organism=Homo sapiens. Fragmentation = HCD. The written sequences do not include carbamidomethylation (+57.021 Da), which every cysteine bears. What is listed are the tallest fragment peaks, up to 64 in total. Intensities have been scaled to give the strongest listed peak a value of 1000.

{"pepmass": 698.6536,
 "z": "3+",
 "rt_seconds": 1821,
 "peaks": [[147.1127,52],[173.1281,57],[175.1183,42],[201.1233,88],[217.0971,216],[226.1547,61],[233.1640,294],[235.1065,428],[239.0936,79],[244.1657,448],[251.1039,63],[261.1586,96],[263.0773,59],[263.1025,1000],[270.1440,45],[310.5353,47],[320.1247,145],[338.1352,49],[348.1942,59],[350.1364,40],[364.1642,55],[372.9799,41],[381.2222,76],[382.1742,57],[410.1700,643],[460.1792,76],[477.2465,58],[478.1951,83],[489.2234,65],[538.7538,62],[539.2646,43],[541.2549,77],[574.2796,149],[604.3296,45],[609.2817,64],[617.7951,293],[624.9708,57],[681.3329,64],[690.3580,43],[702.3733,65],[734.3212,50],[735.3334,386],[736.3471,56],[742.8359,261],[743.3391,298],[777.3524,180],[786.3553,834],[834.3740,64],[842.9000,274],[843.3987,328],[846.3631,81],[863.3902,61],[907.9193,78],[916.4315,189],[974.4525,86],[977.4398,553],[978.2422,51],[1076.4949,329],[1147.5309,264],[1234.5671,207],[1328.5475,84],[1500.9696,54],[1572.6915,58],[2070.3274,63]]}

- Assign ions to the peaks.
  y1 at 147.1127; y2 at 244.1657; y3 at 381.2222; y4 at 541.2549; y6 at 735.3334; y7 at 863.3902; y8 at 977.4398; y8^2 at 489.2234; y9 at 1076.4949; y9^2 at 538.7538; y10 at 1147.5309; y10^2 at 574.2796; y11 at 1234.5671; y11^2 at 617.7951; y13^2 at 742.8359; y14^2 at 786.3553; y15^2 at 842.9000; y16^2 at 916.4315; b2 at 263.1025; b3 at 410.1700; b14^2 at 777.3524; y2-H2O at 226.1547; y7-NH3 at 846.3631; y11-NH3^2 at 609.2817; y13-NH3^2 at 734.3212; y15-NH3^2 at 834.3740; y16-NH3^2 at 907.9193; a2 at 235.1065; a3 at 382.1742; internal LS-CO at 173.1281; internal LS at 201.1233; internal FL-CO at 233.1640; internal SY at 251.1039; internal FL at 261.1586; internal SSY-H2O at 320.1247; internal SSY at 338.1352; internal FLS at 348.1942; y13^2 isotope at 743.3391; y15^2 isotope at 843.3987

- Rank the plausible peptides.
  FDFLSSYSAVNQGHCHPK, almost certain, 99%

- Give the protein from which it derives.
  Ornithine aminotransferase, mitochondrial (OAT, P04181), residues 79 to 96.